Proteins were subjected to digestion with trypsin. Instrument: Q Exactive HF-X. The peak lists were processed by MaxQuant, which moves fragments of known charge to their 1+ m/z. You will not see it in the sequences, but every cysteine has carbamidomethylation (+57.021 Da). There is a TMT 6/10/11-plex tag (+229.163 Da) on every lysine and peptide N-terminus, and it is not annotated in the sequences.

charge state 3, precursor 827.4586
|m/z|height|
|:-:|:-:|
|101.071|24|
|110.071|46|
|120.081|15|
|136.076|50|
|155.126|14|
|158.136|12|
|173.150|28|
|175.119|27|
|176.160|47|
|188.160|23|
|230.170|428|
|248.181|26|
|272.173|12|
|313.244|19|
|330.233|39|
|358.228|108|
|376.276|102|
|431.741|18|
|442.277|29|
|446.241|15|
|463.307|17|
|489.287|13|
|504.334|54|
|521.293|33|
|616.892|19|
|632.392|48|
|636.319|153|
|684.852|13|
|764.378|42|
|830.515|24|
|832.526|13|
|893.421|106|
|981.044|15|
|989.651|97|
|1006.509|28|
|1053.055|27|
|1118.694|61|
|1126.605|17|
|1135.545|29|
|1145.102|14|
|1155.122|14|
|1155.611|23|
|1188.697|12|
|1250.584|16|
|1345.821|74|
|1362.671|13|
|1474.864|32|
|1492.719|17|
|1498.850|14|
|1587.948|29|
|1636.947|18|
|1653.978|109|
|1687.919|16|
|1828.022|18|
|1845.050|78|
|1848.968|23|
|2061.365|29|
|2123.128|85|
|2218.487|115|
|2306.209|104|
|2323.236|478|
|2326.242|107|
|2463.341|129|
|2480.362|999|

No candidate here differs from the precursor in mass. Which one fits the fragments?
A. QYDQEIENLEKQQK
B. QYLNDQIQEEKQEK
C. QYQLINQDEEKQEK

Option A: QYDQEIENLEKQQK. Count the b and y ions that match: 20 for A, 5 for B and 5 for C.

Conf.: 99%
Peak identities: 2480.362 prec; 230.170 whole tag; 636.319 b3; 358.228 b1; 893.421 b5; 376.276 y1; 989.651 y4; 2123.128 y13; 1845.050 y11; 1345.821 y7; 1118.694 y5; 504.334 y2; 136.076 imm. Y; 632.392 y3; 764.378 b4; 330.233 a1; 521.293 b2; 1474.864 y8; 1587.948 y9; 1135.545 b7; 1006.509 b6; 1053.055 b13^2+; 101.071 imm. Q; 1848.968 b11; 1828.022 y11-NH3; 1362.671 b9